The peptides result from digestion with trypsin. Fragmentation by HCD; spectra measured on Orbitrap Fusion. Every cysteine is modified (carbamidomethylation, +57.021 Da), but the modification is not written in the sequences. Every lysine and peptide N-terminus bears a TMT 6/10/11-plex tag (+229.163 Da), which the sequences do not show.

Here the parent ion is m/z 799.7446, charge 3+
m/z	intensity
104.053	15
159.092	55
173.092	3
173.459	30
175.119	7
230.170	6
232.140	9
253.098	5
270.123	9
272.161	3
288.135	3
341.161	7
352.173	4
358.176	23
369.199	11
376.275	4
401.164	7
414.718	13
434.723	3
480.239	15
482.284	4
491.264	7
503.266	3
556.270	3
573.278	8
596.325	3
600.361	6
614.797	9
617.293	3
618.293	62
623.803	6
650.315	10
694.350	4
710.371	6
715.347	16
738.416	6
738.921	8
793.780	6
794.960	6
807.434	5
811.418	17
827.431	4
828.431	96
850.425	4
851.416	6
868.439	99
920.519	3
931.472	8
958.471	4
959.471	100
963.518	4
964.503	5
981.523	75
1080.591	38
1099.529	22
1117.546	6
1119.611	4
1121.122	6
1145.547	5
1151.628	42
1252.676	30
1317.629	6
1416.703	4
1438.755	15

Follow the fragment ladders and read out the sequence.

The neutral mass is 2396.212 Da for the 3+ precursor at m/z 799.7446.

y-ion ladder, read starting at the C-terminus, from H2O plus a proton (19.018):
y1 175.119: +156.101 = R
y2 232.140: +57.021 = G
y3 369.199: +137.059 = H
y4 482.284: +113.085 = L/I
y5 596.325: +114.041 = N
y6 710.371: +114.046 = N
y7 811.418: +101.047 = T
y8 868.439: +57.021 = G
y9 981.523: +113.084 = L/I
y10 1080.591: +99.068 = V
y11 1151.628: +71.037 = A
y12 1252.676: +101.048 = T
y13 1438.755: +186.079 = W
From the final y ion to the full peptide (MH+): 958.46 = an unresolved gap

Here is the b series, read from the N-terminus and starting from a proton (1.007):
b 503.266: +502.259 = possibly C(+57.02) + L/I, or S + W, after taking off the terminal +229.16 (order not shown)
b 618.293: +115.027 = D
b 715.347: +97.054 = P
b 828.431: +113.084 = L/I
b 959.471: +131.040 = M
b 1145.547: +186.076 = W
b 1317.629: +172.082 = possibly A + T (order not shown)
b 1416.703: +99.074 = V

Combined: [gap 502.259]DPLMWTAVLGTNNLHGR. These steps give only the mass of each gap. Read L as L or I.

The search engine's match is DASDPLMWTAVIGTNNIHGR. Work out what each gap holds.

- [TMT6plex]-DAS: calculated 502.259, observed 502.259
Calculated mass 2396.211 Da; observed 2396.212 Da.

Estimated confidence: very strong, 99%
Labelled peaks: 175.12 [y1]; 232.14 [y2]; 369.20 [y3]; 482.28 [y4]; 596.33 [y5]; 710.37 [y6]; 811.42 [y7]; 868.44 [y8]; 434.72 [y8++]; 981.52 [y9]; 491.26 [y9++]; 1080.59 [y10]; 1151.63 [y11]; 1252.68 [y12]; 1438.76 [y13]; 503.27 [b3]; 618.29 [b4]; 715.35 [b5]; 828.43 [b6]; 959.47 [b7]; 1145.55 [b8]; 1317.63 [b10]; 1416.70 [b11]; 352.17 [y3-NH3]; 850.43 [y8-H2O]; 851.42 [y8-NH3]; 963.52 [y9-H2O]; 964.50 [y9-NH3]; 931.47 [a7]; 173.09 [internal TA]; 270.12 [internal WT-H2O]; 272.16 [internal TAV]; 288.14 [internal WT]; 104.05 [immonium M]; 159.09 [immonium W]; 230.17 [cleaved tag]